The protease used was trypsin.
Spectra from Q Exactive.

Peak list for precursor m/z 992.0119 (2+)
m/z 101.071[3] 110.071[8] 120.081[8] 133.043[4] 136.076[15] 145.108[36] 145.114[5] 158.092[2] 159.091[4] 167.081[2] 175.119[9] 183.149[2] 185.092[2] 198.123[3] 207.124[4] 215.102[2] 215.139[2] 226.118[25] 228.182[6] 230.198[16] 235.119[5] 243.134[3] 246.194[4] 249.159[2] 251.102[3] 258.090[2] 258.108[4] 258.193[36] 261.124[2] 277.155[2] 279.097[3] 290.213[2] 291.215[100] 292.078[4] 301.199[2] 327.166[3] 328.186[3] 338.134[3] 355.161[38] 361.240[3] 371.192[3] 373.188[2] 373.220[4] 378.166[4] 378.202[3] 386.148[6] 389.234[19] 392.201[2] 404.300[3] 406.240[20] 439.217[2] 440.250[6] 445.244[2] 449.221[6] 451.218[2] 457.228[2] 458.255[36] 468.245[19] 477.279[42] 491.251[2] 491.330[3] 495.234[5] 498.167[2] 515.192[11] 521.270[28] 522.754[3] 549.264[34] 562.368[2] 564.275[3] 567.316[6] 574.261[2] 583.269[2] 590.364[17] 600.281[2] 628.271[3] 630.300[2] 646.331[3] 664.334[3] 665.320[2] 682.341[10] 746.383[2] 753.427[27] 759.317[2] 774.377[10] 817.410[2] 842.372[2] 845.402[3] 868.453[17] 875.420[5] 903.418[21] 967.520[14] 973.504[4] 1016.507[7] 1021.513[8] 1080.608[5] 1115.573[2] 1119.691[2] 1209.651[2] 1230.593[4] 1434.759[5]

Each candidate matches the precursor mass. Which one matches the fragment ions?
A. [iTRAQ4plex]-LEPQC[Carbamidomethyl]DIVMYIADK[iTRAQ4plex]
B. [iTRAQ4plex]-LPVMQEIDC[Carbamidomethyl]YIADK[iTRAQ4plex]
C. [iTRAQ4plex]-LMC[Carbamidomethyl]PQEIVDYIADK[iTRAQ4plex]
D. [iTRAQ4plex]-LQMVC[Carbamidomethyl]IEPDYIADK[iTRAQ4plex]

The peptide is [iTRAQ4plex]-LMC[Carbamidomethyl]PQEIVDYIADK[iTRAQ4plex] (C).

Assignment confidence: 99%
Peak annotations:
y1	291.215
y3	477.279
internal PQE	355.161
b1	258.193
tag ion	145.108
b3	549.264
a3	521.270
y5	753.427
internal PQ	226.118
b6	903.418
y2	406.240
internal PQEI	468.245
b2	389.234
y6	868.453
y4	590.364
a1	230.198
imm. Y	136.076
y7	967.520
internal C[Carbamidomethyl]PQE	515.192
b5	774.377
internal PQEIVD	682.341
b7	1016.507
internal PQEIV	567.316
internal C[Carbamidomethyl]PQ	386.148
y11	1434.759
y8	1080.608
a6	875.420
b9	1230.593
internal QE	258.108
internal VDY	378.166
imm. C(cam)	133.043
internal MC[Carbamidomethyl]	292.078
internal PQ-28	198.123
a2	361.240
internal IVD	328.186
imm. Q	101.071
internal DY	279.097
internal DY-28	251.102
internal EI	243.134
internal QEI	371.192
y9	1209.651
internal VD	215.102
internal EI-28	215.139
a5	746.383
internal YI-28	249.159
internal C[Carbamidomethyl]P	258.090
b8	1115.573
internal IVDY	491.251
internal EIVD	457.228
internal YI	277.155